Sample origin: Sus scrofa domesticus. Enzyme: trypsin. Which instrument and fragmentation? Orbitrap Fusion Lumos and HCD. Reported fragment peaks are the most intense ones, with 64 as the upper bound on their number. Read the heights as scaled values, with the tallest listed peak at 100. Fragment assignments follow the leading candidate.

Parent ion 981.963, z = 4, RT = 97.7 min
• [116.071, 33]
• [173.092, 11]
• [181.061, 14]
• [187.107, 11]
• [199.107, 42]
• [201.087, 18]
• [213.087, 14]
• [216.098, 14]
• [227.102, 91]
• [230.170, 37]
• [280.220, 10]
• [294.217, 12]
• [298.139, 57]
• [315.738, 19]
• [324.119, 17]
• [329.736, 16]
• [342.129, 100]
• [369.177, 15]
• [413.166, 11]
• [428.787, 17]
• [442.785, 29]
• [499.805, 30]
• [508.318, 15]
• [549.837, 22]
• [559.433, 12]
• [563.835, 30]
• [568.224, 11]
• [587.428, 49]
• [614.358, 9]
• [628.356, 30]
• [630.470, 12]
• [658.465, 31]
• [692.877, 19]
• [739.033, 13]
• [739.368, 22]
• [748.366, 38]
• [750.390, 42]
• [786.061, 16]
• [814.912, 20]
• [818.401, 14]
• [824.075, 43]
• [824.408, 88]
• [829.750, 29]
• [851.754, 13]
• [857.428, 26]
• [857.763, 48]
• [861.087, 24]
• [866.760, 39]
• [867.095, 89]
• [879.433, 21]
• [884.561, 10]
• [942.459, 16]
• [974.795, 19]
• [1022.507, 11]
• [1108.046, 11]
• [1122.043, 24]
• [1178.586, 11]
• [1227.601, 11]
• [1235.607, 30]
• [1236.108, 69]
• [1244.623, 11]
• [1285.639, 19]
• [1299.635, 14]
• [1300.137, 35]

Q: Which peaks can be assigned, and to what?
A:
| m/z | ion |
|---|---|
| 342.13 | PED internal |
| 867.10 | b18³⁺+i |
| 824.41 | b17³⁺+i |
| 1236.11 | b17²⁺+i |
| 298.14 | APE internal |
| 587.43 | b1 |
| 824.08 | b17³⁺ |
| 750.39 | b9²⁺ |
| 866.76 | b18³⁺ |
| 748.37 | b15³⁺ |
| 230.17 | tag ion |
| 1300.14 | b18²⁺+i |
| 116.07 | y1 |
| 658.47 | b2 |
| 628.36 | b7²⁺ |
| 1235.61 | b17²⁺ |
| 499.81 | b5²⁺ |
| 563.84 | b6²⁺ |
| 442.79 | b4²⁺ |
| 1122.04 | b15²⁺ |
| 879.43 | b11²⁺ |
| 814.91 | b10²⁺ |
| 692.88 | b8²⁺ |
| 324.12 | PED-H2O internal |
| 329.74 | b2²⁺ |
| 786.06 | b16³⁺ |
| 369.18 | PEAA internal |
| 216.10 | SAG internal |
| 1299.64 | b18²⁺ |
| 559.43 | a1 |
| 294.22 | b1²⁺ |
| 630.47 | a2 |
| 413.17 | DPEA internal |
| 1178.59 | b16²⁺ |
| 187.11 | y2 |
| 568.22 | PEDPE internal |
| 884.56 | b4 |

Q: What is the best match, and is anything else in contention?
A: (tmt)-K(tmt)APENQEEDEEERAELNQPEDPEAAESSAGAP
ID confidence: 0.99

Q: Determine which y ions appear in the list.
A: y1 and y2.

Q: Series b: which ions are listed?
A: b1, b2, b4, b5, b6, b7, b8, b9, b10, b11, b15, b16, b17 and b18.

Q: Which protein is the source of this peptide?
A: Advanced glycosylation end product-specific receptor (AGER, F6PXJ4), residues 456 to 487 (other genes whose proteins hold it: 3).